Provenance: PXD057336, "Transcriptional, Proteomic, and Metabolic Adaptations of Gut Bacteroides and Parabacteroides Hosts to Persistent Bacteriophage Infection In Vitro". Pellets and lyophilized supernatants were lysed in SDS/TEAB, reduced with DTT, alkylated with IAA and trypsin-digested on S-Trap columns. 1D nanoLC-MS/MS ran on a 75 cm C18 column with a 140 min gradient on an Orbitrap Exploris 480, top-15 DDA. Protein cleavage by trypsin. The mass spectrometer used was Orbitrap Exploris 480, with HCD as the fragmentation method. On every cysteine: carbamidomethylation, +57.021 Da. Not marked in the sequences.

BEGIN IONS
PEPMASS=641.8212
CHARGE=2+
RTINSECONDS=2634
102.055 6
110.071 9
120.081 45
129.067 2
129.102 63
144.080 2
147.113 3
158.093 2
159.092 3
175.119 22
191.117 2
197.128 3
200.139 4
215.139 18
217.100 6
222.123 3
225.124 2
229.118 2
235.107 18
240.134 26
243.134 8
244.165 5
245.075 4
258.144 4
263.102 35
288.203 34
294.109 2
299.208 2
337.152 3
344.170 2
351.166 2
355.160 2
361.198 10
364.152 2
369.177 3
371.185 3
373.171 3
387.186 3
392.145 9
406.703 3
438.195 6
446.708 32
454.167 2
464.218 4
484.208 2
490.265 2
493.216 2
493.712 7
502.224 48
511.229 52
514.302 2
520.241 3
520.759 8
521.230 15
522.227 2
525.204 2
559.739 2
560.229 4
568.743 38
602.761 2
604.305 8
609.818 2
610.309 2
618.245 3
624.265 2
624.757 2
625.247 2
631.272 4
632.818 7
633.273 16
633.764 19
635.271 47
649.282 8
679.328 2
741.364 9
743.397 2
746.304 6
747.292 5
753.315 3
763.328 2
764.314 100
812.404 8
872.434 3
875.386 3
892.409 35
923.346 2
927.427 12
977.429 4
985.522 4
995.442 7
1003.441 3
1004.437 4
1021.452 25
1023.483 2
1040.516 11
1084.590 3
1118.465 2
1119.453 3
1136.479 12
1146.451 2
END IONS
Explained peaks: 175.119 = y_1 +R; 288.203 = y_2 +I; 490.265 = y_4 +SD; 604.305 = y_5 +N; 741.364 = y_6 +H; 371.185 = y_6++; 812.404 = y_7 +A; 406.703 = y_7++; 927.427 = y_8 +D; 464.218 = y_8++; 1040.516 = y_9 +L; 520.759 = y_9++; 243.134 = b_2 +EI; 995.442 = b_9; 158.093 = y_1-NH3; 1023.483 = y_9-NH3; 225.124 = b_2-H2O; 977.429 = b_9-H2O; 102.055 = a_1; 215.139 = a_2; 632.818 = parent-H2O++; 110.071 = Imm-H
Match: EILDAHNSDIR
Match probability: 99%
Modified residues: none
Calculated mass: 1281.6313 Da
Precursor mass error: -2.7 ppm
Neutral mass: 1281.628 Da
Likely co-fragmented peptide: AKVIEAEAEVPK (2+), giving 147.113 = y_1; 200.139 = b_2; 244.165 = y_2; 299.208 = b_3; 743.397 = y_7; 872.434 = y_8; 985.522 = y_9; 1084.590 = y_10